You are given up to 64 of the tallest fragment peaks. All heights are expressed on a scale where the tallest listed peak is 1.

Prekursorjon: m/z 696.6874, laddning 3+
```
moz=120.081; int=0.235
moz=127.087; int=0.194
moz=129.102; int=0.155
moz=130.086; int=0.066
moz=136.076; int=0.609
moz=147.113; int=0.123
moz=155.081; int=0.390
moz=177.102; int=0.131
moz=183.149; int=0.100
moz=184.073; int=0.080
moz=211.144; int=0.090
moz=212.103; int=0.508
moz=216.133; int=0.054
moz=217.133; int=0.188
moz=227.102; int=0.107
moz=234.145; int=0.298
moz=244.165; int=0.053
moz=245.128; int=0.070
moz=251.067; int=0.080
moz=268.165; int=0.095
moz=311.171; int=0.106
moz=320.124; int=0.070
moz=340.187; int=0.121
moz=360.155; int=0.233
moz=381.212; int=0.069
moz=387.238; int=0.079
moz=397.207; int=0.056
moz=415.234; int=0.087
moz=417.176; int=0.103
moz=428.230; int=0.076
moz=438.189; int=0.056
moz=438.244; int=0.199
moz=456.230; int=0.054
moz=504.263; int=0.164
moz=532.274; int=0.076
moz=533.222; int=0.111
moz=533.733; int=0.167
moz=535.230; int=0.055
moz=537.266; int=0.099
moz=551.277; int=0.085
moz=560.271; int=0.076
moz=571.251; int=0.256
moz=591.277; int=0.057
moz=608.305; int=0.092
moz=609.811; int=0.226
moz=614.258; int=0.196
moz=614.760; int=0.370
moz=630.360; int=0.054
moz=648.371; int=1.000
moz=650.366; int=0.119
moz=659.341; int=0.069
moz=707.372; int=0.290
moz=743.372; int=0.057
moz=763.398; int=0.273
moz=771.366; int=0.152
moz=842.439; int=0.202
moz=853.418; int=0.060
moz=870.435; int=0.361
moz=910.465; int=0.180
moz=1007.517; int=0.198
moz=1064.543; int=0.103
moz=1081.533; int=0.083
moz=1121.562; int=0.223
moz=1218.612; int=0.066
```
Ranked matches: {"VPNPELGYPGGPFDPLGFSK": "99%"}
Error: +1.9 ppm; Share of listed intensity explained: 77%; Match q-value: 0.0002
Peak assignments: imm. F = 120.081, internal PG-CO = 127.087, y1-H2O = 129.102, y1-NH3 = 130.086, imm. Y = 136.076, y1 = 147.113, internal PG = 155.081, internal PL-CO = 183.149, internal PL = 211.144, internal PN = 212.103, y2-H2O = 216.133, internal PF-CO = 217.133, internal PE = 227.102, y2 = 234.145, internal PF = 245.128, internal PLG = 268.165, b3 = 311.171, internal PEL = 340.187, internal PFD = 360.155, y3 = 381.212, internal PELG = 397.207, internal PLGF = 415.234, internal GPFD = 417.176, y9 2+ = 504.263, b5 = 537.266, internal PELGY = 560.271, internal PGGPFD = 571.251, internal PNPELG = 608.305, y12 2+ = 609.811, y6-H2O = 630.360, y6 = 648.371, b7 = 707.372, y7 = 763.398, a8 = 842.439, b8 = 870.435, y8 = 910.465, y9 = 1007.517, y10 = 1064.543, b11 = 1081.533, y11 = 1121.562, y12 = 1218.612

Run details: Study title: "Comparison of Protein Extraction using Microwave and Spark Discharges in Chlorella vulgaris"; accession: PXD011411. The sample comes from Chlorella vulgaris. Pellets bead-homogenised in TRIS/NaCl/TCEP buffer with CHAPS rinse; acetone precipitation, TCEP reduction, iodoacetamide alkylation, trypsin digestion, C18 stage-tip desalting; nano-LC reversed-phase C18 245 min gradient on Q Exactive, DDA Top10 HCD, label-free. Cleavage enzyme: trypsin. Acquisition: HCD on Q Exactive.